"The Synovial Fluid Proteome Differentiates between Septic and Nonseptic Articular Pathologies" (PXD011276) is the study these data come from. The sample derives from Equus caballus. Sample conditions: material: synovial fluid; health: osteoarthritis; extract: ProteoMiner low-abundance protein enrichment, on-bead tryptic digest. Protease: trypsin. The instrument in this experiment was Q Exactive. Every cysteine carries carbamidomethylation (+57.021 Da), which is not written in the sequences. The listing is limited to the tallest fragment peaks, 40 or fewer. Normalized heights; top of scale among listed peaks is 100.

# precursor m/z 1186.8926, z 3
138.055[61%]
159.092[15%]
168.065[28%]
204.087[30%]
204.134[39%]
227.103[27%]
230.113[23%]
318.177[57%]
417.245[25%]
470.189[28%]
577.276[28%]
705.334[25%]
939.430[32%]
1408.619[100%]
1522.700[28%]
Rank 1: TTNSAWGLAAVVCYTQNTVLPENESFQCVNGK, possible, 60%
Neutral mass: 3557.656 Da
Ions assigned: imm W at 159.092 | y_2 at 204.134 | PE internal at 227.103 | TQ internal at 230.113 | y_3 at 318.177 | y_4 at 417.245 | PENE internal at 470.189 | y_5 at 577.276 | y_6 at 705.334 | y_8 at 939.430 | y_12 at 1408.619